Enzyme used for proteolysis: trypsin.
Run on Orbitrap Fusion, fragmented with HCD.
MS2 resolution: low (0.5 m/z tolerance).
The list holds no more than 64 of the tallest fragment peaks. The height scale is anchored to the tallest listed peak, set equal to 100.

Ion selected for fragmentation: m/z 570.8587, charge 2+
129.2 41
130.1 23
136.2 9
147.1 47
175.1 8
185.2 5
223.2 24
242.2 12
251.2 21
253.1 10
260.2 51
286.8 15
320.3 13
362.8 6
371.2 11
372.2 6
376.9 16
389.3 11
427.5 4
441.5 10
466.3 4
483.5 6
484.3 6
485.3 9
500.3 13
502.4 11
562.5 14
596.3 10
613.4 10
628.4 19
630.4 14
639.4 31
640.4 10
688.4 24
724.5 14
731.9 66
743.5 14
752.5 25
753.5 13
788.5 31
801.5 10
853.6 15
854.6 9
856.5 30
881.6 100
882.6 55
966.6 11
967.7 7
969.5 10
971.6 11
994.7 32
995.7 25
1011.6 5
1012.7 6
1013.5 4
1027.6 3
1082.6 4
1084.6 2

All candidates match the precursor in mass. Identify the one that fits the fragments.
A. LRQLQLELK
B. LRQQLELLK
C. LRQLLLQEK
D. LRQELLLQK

A, that is, LRQLQLELK. b and y ions with a match: 16 for A, 12 for B, 6 for C and 10 for D.

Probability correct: 0.99
Fragment matches:
147.1  y1 +K
260.2  y2 +L
389.3  y3 +E
502.4  y4 +L
630.4  y5 +Q
743.5  y6 +L
1027.6  y8 +RQ
639.4  b5
320.3  b5++
752.5  b6 +L
376.9  b6++
881.6  b7 +E
441.5  b7++
994.7  b8 +L
129.2  y1-H2O
371.2  y3-H2O
484.3  y4-H2O
485.3  y4-NH3
613.4  y5-NH3
427.5  y7-H2O++
253.1  b2-NH3
724.5  a6
966.6  a8
242.2  a2 or y2-H2O
853.6  y7-H2O or a7
640.4  b5 13C
753.5  b6 13C
882.6  b7 13C
995.7  b8 13C